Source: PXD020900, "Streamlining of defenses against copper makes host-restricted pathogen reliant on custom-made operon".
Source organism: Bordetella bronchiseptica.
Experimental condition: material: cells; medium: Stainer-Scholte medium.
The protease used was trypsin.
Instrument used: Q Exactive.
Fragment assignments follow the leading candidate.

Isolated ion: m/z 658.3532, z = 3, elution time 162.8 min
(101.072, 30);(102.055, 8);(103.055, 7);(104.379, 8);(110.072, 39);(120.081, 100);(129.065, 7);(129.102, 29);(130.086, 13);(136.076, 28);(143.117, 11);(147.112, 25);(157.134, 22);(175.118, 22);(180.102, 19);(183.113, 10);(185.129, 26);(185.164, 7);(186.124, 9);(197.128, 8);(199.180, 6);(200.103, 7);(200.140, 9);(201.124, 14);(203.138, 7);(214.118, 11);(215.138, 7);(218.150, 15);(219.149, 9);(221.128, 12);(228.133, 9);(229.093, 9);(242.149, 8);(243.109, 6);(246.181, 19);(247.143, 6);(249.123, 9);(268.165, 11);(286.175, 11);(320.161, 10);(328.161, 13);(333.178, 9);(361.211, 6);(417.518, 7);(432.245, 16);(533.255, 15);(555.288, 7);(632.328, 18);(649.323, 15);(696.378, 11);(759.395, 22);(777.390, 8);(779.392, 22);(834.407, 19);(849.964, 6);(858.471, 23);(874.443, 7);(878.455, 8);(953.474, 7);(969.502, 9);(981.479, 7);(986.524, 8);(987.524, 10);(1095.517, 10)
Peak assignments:
y1: 147.112
y2: 246.181
y3: 361.211
y4: 432.245
y7: 759.395
y8: 858.471
y9: 986.524
b2: 185.129
b3: 286.175
b8: 874.443
b9: 987.524
y1-H2O: 129.102
y1-NH3: 130.086
b3-H2O: 268.165
b9-H2O: 969.502
a2: 157.134
internal ATF: 320.161
internal AQQ: 328.161
immonium Q: 101.072
immonium F: 120.081
Matches:
- LATFAQQNLQVNNVADVK [0.99]
Formula: C86H141N25O28; Calculated mass: 1972.0378 Da; Precursor mass error: -0.0 ppm; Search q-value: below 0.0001; Precursor neutral mass: 1972.038 Da; Residues whose order the peaks leave open: L1-A2, F4-N8, N12-V14
Probably co-isolated: RYLSEQGFNVFVAEDAK, 3+, precursor 658.33. Ions: y2 218.150, y3 333.178, y5 533.255, y6 632.328, b6 777.390, y7 779.392, b7 834.407, y8 878.455, b8 981.479, b9 1095.517